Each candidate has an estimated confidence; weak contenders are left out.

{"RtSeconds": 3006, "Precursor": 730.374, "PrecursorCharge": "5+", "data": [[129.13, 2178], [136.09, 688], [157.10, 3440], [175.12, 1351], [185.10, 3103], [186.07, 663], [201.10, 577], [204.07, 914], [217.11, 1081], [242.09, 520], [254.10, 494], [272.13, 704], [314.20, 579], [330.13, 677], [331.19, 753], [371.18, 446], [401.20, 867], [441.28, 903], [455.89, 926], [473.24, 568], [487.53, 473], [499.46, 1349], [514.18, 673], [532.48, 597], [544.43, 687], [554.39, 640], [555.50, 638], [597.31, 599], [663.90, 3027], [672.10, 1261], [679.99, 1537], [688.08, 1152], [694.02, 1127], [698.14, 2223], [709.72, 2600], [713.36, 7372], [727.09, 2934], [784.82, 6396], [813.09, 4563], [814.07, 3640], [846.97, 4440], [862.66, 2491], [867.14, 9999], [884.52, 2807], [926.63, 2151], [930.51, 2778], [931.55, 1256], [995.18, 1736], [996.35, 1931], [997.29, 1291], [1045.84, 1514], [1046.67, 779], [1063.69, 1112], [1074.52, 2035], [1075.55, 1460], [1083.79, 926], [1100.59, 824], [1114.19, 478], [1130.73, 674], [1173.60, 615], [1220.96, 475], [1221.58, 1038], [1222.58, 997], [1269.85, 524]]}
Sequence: SPSELFAQHIVTIVHHVKEHHFGSSGMTLHER
Confidence: 99%
Modified residues: none
Calculated mass: 3646.8216 Da
Matched intensity: 48%
Protein match: Thyroid hormone receptor-associated protein 3 (Thrap3, Q569Z6)
Neutral mass: 3646.834 Da
Fragment ions: 157.10 is a2+ or y1-H2O+; 175.12 is y1+; 185.10 is b2+; 254.10 is b3-H2O+; 272.13 is b3+; 401.20 is b4+; 441.28 is y3+; 499.46 is b9++; 514.18 is b5+; 554.39 is y4+; 663.90 is y17+++; 679.99 is y12++; 709.72 is y18+++; 727.09 is p-H2O^5; 813.09 is y14++; 846.97 is y22+++; 884.52 is y23+++; 926.63 is y16++; 930.51 is y8+; 931.55 is y8+ M+1; 995.18 is y17++; 1045.84 is y27+++; 1063.69 is y18++; 1074.52 is y10+; 1075.55 is y10+ M+1; 1221.58 is y11+; 1222.58 is y11+ M+1; 1269.85 is y22++

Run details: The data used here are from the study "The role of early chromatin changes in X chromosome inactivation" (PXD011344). Sampled organism(s): Mus musculus. Conditions of this sample: strain: TX1072 female embryonic stem cell line or derived clone; material: embryonic stem cell nuclear extract; extract: anti-FLAG immunoprecipitation, on-bead digest. Cleaved with trypsin. Spectra were acquired by HCD fragmentation; the instrument was Orbitrap Fusion. Fragment masses are of low resolution, good to about 0.5 m/z.